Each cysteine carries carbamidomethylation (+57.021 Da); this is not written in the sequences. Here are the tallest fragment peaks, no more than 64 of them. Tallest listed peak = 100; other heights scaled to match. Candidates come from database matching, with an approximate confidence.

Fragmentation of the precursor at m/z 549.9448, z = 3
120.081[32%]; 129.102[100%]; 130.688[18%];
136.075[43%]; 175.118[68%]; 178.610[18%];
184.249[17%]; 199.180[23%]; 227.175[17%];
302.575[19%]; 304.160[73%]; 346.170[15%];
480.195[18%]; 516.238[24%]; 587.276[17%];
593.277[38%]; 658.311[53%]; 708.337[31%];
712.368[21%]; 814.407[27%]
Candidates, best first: {"NNHNILQGVAAPDER": 0.99}
Modified residues: none
Chemical formula: C68H110N24O24
Explained intensity: 53%
Source protein: Uncharacterized protein (ASPBRDRAFT_51720, A0A1L9UWX1)
Position in protein: 279-293
Neutral mass: 1646.813 Da
Residues whose order the peaks leave open: N1-N4, L6-Q7, G8-V9, P12-D13
Matched peaks: 175.118 is y(1) | 199.180 is int. IL-CO | 227.175 is int. IL | 304.160 is y(2) | 480.195 is b(4) | 516.238 is y(4) | 587.276 is y(5) | 593.277 is b(5) | 658.311 is y(6) | 814.407 is y(8)

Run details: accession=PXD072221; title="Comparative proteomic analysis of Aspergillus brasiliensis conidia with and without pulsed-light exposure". In terms of species, the sample is from Aspergillus brasiliensis CBS 101740. Experimental condition: strain: CBS 101740; material: conidia; treatment: pulsed light; dose: 1.24 J/cm2. The digest was prepared with trypsin. The data come from Q Exactive HF.